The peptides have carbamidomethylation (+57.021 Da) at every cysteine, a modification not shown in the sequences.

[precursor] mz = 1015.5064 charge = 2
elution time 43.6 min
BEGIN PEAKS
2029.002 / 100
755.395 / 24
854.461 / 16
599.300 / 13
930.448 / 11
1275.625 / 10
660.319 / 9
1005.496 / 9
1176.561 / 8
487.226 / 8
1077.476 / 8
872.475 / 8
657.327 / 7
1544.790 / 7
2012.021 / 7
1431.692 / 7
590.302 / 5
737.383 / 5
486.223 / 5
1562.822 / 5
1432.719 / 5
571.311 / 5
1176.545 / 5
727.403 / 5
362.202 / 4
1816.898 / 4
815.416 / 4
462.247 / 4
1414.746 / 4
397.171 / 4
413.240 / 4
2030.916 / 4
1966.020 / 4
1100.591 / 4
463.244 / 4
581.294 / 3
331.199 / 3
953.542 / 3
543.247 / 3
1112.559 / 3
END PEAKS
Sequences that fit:
* GELDALGVVVM(ox)DGPAGATWR | fairly confident
Chemical formula: C88H140N24O29S; Theoretical neutral mass: 2028.9939 Da; Precursor mass error: +2.2 ppm; Share of listed intensity explained: 42%; Backbone bonds with an ion: 9 of 19; Protein: Cysteine--tRNA ligase (cysS, B8GZS3); Taxon: Caulobacter vibrioides; Precursor neutral mass: 2028.998 Da; Stretches of unproven order: G1-A5, G7-V8, G13-A15, G16-A17, T18-R20
Identified fragments:
- b8+, 755.395
- b9+, 854.461
- b6+, 599.300
- y9+, 930.448
- y12+, 1275.625
- y10+, 1077.476
- y15+, 1544.790
- y14+, 1431.692
- y5+, 590.302
- b8-H2O+, 737.383
- b5+, 486.223
- a6+, 571.311
- y11+, 1176.545
- a8+, 727.403
- y8+, 815.416
- y3+, 462.247
- b4-H2O+, 397.171
- LDAL internal, 413.240
- b6-H2O+, 581.294
- b10+, 953.542

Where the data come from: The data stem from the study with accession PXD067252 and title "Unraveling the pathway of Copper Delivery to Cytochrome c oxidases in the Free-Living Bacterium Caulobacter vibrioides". Material from Caulobacter vibrioides NA1000 was analysed. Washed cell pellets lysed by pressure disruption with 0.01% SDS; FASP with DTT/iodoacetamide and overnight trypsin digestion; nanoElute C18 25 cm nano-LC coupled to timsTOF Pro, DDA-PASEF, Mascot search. Experimental condition: strain: NA1000; material: whole cells. Digested with trypsin. Instrument | timsTOF Pro.